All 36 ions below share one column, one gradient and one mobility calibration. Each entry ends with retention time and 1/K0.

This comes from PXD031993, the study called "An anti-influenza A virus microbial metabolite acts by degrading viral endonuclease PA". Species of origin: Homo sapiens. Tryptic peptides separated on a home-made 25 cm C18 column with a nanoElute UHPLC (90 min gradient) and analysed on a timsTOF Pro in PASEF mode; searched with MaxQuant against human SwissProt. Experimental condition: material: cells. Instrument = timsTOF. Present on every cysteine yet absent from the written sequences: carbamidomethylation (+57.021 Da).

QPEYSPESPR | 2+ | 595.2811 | 13.9 min | 0.918
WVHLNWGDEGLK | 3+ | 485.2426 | 54.5 min | 0.790
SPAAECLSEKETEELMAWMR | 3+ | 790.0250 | 77.4 min | 0.921
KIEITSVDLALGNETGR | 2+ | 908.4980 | 53.7 min | 1.110
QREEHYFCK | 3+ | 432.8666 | 8.1 min | 0.779
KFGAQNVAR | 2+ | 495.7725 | 8.6 min | 0.847
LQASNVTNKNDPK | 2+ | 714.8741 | 7.6 min | 1.059
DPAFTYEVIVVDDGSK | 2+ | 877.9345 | 67.9 min | 1.117
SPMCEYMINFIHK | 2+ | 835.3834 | 63.0 min | 1.103
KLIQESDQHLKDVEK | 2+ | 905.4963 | 13.7 min | 1.137
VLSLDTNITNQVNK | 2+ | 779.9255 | 47.1 min | 1.060
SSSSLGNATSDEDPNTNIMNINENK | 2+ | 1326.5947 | 42.8 min | 1.325
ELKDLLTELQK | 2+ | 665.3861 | 60.4 min | 0.983
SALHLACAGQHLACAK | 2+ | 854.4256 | 22.7 min | 1.171
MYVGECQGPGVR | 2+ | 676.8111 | 24.2 min | 0.953
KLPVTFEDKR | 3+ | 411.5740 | 21.2 min | 0.757
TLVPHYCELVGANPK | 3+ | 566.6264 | 41.7 min | 0.880
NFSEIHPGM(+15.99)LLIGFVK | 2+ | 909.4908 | 74.9 min | 1.166
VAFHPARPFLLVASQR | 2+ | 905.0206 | 50.0 min | 1.171
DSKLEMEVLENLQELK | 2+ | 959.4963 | 80.0 min | 1.173
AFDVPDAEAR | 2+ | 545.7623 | 31.7 min | 0.877
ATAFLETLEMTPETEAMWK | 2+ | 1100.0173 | 83.0 min | 1.236
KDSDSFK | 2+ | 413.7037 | 7.0 min | 0.772
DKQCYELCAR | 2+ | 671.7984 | 16.2 min | 0.955
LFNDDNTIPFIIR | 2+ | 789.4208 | 80.2 min | 1.040
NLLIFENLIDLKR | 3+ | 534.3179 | 82.4 min | 0.814
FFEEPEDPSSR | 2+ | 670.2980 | 31.2 min | 0.937
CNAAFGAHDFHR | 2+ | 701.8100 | 15.7 min | 1.023
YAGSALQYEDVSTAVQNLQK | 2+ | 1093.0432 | 60.1 min | 1.241
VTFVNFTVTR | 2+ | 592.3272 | 57.6 min | 0.902
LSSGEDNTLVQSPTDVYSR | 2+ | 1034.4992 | 41.7 min | 1.202
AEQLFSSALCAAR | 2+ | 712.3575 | 51.2 min | 1.047
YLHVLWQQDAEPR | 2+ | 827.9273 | 46.0 min | 1.113
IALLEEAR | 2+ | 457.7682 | 38.7 min | 0.834
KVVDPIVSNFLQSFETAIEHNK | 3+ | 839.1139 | 86.4 min | 1.034
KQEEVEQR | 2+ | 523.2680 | 6.4 min | 0.849